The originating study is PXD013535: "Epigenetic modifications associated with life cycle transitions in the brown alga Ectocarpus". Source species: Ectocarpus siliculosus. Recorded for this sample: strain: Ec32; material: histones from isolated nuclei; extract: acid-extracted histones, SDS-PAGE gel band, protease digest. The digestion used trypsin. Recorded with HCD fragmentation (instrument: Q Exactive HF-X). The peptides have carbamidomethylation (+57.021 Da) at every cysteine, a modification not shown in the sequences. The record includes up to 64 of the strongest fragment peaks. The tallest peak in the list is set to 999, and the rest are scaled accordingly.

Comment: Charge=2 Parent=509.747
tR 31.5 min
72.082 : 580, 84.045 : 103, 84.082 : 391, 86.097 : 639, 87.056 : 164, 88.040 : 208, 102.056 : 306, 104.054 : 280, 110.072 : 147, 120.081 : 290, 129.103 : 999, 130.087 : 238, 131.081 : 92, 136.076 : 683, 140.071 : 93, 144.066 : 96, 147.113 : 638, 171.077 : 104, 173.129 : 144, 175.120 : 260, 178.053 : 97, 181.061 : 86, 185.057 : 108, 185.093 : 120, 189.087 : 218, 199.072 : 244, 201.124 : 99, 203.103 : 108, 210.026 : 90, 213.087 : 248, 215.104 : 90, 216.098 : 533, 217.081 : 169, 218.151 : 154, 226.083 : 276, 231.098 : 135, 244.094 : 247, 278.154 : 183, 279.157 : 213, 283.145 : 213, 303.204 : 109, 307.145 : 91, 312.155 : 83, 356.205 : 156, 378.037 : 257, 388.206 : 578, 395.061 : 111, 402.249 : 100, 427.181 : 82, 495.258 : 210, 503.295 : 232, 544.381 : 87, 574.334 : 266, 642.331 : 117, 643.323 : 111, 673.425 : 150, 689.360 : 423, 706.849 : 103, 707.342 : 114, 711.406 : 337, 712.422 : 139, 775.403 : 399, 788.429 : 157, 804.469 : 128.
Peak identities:
  129.10 y1-18
  86.10 L/I immonium
  147.11 y1
  72.08 V immonium
  388.21 y7^2+
  216.10 a2
  775.40 y7
  84.08 K-17 immonium
  711.41 y7-64
  102.06 E immonium
  104.05 M immonium
  226.08 b2-18
  244.09 b2
  130.09 y1-17
  88.04 D immonium
  87.06 a1
  356.21 y7-64^2+
  303.20 y3
  84.05 E-18 immonium
Proposed sequence: NEPM[Oxidation]IDGVK (prob. 90%)
Calculated monoisotopic mass: 1017.4801 Da
Share of listed intensity explained: 49%
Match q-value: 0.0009
Source protein: protochlorophyllide reductase (POR, D8LBZ8)
Neutral mass: 1017.479 Da
Stretches of unproven order: N1-E2, P3-D6, G7-V8
Probably co-isolated: ETVDATLNR, 2+, precursor 509.76. Ions: y1 175.12, b2 231.10, y3 402.25, y4 503.30, y5 574.33, y6 689.36, y7 788.43